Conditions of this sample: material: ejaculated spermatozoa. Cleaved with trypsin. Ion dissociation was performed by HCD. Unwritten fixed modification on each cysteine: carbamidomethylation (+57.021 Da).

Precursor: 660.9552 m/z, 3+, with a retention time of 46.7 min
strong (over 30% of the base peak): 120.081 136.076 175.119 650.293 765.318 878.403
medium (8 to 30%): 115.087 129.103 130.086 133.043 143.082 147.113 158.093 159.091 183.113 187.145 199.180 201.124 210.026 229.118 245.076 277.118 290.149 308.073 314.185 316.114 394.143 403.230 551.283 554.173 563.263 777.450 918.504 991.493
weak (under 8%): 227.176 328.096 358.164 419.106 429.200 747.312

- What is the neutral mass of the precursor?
  It comes to 1979.844 Da, via (m/z − 1.00728) × 3.

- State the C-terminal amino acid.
  Arginine (R).

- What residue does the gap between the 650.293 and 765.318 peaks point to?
  Between the peaks lies a gap of 115.025, matching aspartate (D), for which the residue mass is 115.027.

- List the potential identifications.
    AAFECM[Oxidation]YTLLDSCLDR: 0.99

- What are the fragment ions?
  y1 = 175.119; y3 = 403.230; y4 = 563.263; y5 = 650.293; y6 = 765.318; y7 = 878.403; y8 = 991.493; b2 = 143.082; b3 = 290.149; y1-NH3 = 158.093; y6-H2O = 747.312; a2 = 115.087; internal-LL-CO = 199.180; internal-LD-CO = 201.124; internal-LL = 227.176; internal-LD = 229.118; internal-FE = 277.118; internal-CM[Oxidation] = 308.073; Imm-F = 120.081; Imm-C(cam) = 133.043; Imm-Y = 136.076

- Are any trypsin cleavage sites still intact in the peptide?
  Missed cleavages: none.

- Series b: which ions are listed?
  b2 and b3.